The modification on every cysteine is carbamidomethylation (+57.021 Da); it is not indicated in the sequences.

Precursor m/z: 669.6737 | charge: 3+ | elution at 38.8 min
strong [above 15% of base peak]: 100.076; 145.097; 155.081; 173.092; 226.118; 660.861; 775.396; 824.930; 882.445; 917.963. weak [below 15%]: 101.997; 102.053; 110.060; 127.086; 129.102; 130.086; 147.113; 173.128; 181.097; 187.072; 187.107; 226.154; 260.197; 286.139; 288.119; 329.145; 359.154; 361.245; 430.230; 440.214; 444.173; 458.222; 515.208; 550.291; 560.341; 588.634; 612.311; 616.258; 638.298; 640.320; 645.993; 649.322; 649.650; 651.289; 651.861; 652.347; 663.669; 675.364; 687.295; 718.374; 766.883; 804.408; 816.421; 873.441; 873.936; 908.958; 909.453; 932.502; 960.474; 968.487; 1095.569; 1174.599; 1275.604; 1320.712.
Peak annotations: 147.113: y1, 260.197: y2, 361.245: y3, 560.341: y5, 675.364: y6, 804.408: y7, 932.502: y8, 1095.569: y9, 1320.712: y11, 660.861: y11++, 718.374: y12++, 775.396: y13++, 824.930: y14++, 882.445: y15++, 588.634: y15+++, 917.963: y16++, 612.311: y16+++, 968.487: y17++, 645.993: y17+++, 173.092: b2, 359.154: b4, 458.222: b5, 687.295: b7, 129.102: y1-H2O, 130.086: y1-NH3, 651.861: y11-H2O++, 652.347: y11-NH3++, 766.883: y13-NH3++, 816.421: y14-NH3++, 873.441: y15-H2O++, 873.936: y15-NH3++, 908.958: y16-H2O++, 909.453: y16-NH3++, 155.081: b2-H2O, 226.118: b3-H2O, 440.214: b5-H2O, 145.097: a2, 430.230: a5, 663.669: parent-H2O+++, 187.072: int AD, 226.154: int PK, 286.139: int ADV, 288.119: int TAD, 329.145: int DVN, 444.173: int DVND
Match: ATADVNDPKYKEDQATLK
Estimated probability: 99%
Other candidates: -
Molecular formula: C86H139N23O32
Monoisotopic mass: 2005.9956 Da
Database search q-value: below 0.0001
Measured neutral mass: 2005.999 Da
Residues the ladder does not order: P8-K9, Q14-A15

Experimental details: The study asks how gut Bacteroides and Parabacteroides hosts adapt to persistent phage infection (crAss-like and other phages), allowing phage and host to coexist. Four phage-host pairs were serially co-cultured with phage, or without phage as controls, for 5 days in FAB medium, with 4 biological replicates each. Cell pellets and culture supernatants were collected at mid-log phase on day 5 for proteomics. Pellets and lyophilized supernatants were lysed in SDS/TEAB, reduced with DTT, alkylated with IAA and trypsin-digested on S-Trap columns. 1D nanoLC-MS/MS ran on a 75 cm C18 column with a 140 min gradient on an Orbitrap Exploris 480, top-15 DDA. The protease used was trypsin. The spectra come from Orbitrap Exploris 480, and fragmentation was by HCD.